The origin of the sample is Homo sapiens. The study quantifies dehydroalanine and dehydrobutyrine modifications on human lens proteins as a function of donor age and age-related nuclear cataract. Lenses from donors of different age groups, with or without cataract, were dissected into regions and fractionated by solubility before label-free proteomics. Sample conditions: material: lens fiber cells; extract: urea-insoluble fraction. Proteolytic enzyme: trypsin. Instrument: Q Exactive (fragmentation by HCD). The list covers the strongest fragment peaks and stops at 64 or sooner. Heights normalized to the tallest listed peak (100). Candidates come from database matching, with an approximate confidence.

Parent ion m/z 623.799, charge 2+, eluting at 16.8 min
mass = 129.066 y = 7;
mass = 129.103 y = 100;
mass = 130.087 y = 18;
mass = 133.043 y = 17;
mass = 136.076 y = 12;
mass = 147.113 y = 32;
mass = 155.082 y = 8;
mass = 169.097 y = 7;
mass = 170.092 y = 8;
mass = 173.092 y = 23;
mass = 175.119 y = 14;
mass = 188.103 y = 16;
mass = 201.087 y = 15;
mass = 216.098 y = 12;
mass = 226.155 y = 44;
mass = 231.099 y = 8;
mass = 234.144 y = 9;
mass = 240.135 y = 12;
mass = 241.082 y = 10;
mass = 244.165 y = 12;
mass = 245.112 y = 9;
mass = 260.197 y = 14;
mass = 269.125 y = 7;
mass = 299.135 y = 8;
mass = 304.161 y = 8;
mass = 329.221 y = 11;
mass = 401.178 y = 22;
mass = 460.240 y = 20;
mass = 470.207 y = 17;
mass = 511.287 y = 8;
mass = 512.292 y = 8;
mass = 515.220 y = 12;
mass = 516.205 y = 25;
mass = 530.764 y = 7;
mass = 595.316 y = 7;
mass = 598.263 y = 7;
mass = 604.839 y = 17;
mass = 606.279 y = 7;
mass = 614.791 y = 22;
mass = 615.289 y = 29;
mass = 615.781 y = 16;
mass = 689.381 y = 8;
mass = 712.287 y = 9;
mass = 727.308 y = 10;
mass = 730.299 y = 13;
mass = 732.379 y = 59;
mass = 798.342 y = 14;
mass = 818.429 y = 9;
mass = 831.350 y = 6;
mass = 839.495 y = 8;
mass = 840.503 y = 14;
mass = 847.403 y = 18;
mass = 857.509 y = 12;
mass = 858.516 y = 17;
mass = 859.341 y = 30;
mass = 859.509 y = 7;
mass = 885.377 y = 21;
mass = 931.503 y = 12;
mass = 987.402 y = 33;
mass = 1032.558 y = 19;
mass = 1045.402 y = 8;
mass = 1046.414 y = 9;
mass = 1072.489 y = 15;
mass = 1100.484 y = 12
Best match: ERE[Carbamidomethyl]EEEQLK
Est. probability: 20%
Other contenders: EREE[Carbamidomethyl]EEQLK (confidence 15%); EREEE[Carbamidomethyl]EQLK (confidence 15%); E[Carbamidomethyl]REEEEQLK (confidence 15%)
Positional isomers that this scan does not fully resolve.
Identified fragments under the best match: 129.103: y1-H2O | 987.402: b7 | 147.113: y1 | 859.341: b6 | 615.289: parent-NH3 2+ | 614.791: parent-H2O 2+ | 130.087: y1-NH3 | 1072.489: a8 | 260.197: y2 | 730.299: b5 | 1100.484: b8 | 712.287: b5-H2O | 269.125: b2-NH3 | 831.350: a6